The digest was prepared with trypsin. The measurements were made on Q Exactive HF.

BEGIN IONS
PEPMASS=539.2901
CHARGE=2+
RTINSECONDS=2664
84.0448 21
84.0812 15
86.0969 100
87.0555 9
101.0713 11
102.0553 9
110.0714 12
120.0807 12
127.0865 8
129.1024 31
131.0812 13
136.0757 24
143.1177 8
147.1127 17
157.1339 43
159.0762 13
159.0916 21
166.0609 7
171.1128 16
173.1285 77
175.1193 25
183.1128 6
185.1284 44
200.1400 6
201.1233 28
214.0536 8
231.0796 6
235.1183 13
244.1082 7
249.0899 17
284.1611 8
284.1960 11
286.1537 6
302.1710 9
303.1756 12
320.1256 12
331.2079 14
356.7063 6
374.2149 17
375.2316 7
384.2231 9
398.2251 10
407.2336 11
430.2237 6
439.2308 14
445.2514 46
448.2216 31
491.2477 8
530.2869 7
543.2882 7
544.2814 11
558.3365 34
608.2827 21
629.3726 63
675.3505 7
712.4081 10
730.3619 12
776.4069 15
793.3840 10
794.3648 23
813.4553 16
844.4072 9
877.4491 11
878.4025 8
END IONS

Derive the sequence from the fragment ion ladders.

For precursor m/z 539.2901 and charge 2+: neutral mass 1076.566 Da.

y series, read from the C-terminus, beginning at water plus a proton (19.018):
y1 175.1193: +156.1015 = R
y 303.1756: +128.0563 = a gap that may be Q, or A + G (this step gives no order)
y 374.2149: +71.0393 = A
y 445.2514: +71.0365 = A
y 558.3365: +113.0851 = L/I
y 629.3726: +71.0361 = A
y 776.4069: +147.0343 = M(+15.99)
y 877.4491: +101.0422 = T
MH+ - last y ion: 200.12 = a gap that may be L/I + S, or T + V (this step gives no order)

The b ions, taken from the N-terminus, build up from a proton (1.007):
b2 201.1233: +200.1160 = a gap that may be L/I + S, or T + V (this step gives no order)
b3 302.1710: +101.0477 = T

Together the steps give <200.1160>TM[Oxidation]ALAA<128.0563>R, with each open stretch written as its mass. L stands for leucine or isoleucine, which have the same mass.

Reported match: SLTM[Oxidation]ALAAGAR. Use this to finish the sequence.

The gap of 200.1160 is SL, calculated 200.116.
The gap of 128.0563 is GA, calculated 128.059.
The whole peptide comes to 1076.565 Da, against 1076.566 measured.

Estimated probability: 0.99
Peak assignments: y1 (175.1193), y3 (303.1756), y4 (374.2149), y5 (445.2514), y6 (558.3365), y7 (629.3726), y8 (776.4069), y9 (877.4491), y9 2+ (439.2308), b2 (201.1233), b3 (302.1710), y3-NH3 (286.1537), y8-CH4SO (712.4081), y9-CH4SO (813.4553), y9-CH4SO 2+ (407.2336), y9-H2O 2+ (430.2237), b2-H2O (183.1128), b3-H2O (284.1611), a2 (173.1285), parent-H2O 2+ (530.2869), int AL-CO (157.1339), int AL (185.1284), int TM[Oxidation]-H2O (231.0796), int TM[Oxidation] (249.0899), int TM[Oxidation]A (320.1256), immonium L/I (86.0969)